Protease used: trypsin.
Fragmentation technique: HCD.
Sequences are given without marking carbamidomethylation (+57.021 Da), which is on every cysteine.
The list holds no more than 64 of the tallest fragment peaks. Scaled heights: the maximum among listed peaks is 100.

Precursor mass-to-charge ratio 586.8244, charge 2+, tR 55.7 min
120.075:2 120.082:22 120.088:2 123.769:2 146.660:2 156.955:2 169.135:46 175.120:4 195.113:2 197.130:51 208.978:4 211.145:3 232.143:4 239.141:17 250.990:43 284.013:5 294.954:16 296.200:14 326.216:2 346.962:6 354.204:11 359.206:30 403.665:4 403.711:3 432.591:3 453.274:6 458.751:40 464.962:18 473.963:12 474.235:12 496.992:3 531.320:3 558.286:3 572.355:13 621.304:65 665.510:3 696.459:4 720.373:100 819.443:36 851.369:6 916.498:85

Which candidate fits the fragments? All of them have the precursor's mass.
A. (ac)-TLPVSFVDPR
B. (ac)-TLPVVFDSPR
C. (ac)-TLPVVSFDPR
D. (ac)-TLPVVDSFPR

(ac)-TLPVVFDSPR, listed as B.

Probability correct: 99%
Annotation: 120.082 is imm(F); 169.135 is int(PV-CO); 175.120 is y1+; 197.130 is int(PV); 211.145 is int(LP); 239.141 is b2-H2O+; 296.200 is int(PVV); 354.204 is b3+; 359.206 is y3+; 453.274 is b4+; 458.751 is y8++; 474.235 is y4+; 621.304 is y5+; 720.373 is y6+; 819.443 is y7+; 916.498 is y8+